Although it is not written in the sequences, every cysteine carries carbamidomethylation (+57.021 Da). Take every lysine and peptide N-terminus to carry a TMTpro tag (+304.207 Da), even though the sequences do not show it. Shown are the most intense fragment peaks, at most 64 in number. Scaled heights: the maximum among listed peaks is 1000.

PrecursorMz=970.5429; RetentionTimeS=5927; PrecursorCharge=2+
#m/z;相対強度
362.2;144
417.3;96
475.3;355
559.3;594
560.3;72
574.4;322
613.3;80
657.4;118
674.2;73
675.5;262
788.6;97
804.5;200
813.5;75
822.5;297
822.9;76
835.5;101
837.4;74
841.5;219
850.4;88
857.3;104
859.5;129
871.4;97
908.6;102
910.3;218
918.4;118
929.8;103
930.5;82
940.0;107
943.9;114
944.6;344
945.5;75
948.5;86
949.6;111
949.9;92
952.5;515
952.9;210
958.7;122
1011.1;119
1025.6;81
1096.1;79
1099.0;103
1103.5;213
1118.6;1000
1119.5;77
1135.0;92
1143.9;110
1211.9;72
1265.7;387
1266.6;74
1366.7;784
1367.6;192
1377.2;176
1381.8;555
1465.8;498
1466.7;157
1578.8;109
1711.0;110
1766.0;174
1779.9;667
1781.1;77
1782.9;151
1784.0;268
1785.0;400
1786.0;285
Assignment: GIVTFPLAYDALAER, 0.99
Precursor error: -1.4 ppm
Backbone bonds with an ion: 10 of 14
From protein: Putative septum site-determining protein (KY5_5138, A0A291QF65)
Species: Streptomyces formicae
Fragment annotation: y10 (1118.6) | y12 (1366.7) | y5 (559.3) | b10 (1381.8) | y13 (1465.8) | y11 (1265.7) | b2 (475.3) | b3 (574.4) | b5 (822.5) | b4 (675.5) | b8 (1103.5) | b5-H2O (804.5) | y12 M+1 (1367.6) | b14 (1766.0) | y13 M+1 (1466.7) | b1 (362.2) | b4-H2O (657.4) | y14 (1578.8) | y8 (908.6) | y10 M+1 (1119.5) | y7 (837.4) | y6 (674.2) | y5 M+1 (560.3)

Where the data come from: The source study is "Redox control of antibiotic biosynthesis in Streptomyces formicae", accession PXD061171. This sample is of Streptomyces formicae origin. The study examines how the formicamycin biosynthetic gene cluster in Streptomyces formicae is regulated by its pathway-specific regulators, including the redox-sensitive MarR-family repressor ForJ. Whole-cell proteomics compared wild type with a forJ deletion mutant grown on solid medium, using TMT16plex multiplexing with high-pH reversed-phase fractionation. Sample details: material: whole-cell biomass; medium: SFM agar; time: 5 days growth. The proteins were cleaved with trypsin. The measurements used Orbitrap Eclipse as the mass spectrometer and CID for fragmentation. Fragment m/z values are accurate only to about 0.5.